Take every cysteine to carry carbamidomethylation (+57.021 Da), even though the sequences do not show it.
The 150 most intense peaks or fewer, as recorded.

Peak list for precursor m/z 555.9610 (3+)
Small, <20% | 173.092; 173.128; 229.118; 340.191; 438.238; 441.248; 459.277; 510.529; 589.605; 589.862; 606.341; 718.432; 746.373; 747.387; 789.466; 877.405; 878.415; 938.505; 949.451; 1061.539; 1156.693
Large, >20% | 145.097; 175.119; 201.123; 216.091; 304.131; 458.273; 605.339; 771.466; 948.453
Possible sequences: {"KPLEDYMALFPSVR": "90%"}
Chemical formula: C77H120N18O21S
Mass error: +0.9 ppm
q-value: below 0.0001
Measured neutral mass: 1664.861 Da
Residues the ladder does not order: K1-Y6, P11-V13
Identified fragments: y1 at 175.119; y4 at 458.273; y5 at 605.339; y6 at 718.432; y7 at 789.466; b6 at 746.373; b7 at 877.405; b8 at 948.453; b9 at 1061.539; y4-NH3 at 441.248; y7-H2O at 771.466; y4 M+1 at 459.277; y5 M+1 at 606.341; b7 M+1 at 878.415; b8 M+1 at 949.451

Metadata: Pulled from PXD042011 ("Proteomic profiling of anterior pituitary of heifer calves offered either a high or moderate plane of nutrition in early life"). Sample: Bos taurus. Experimental condition: material: anterior pituitary; time: 21 weeks of age. Proteins were subjected to digestion with trypsin. How were the spectra acquired? On Q Exactive HF, using HCD.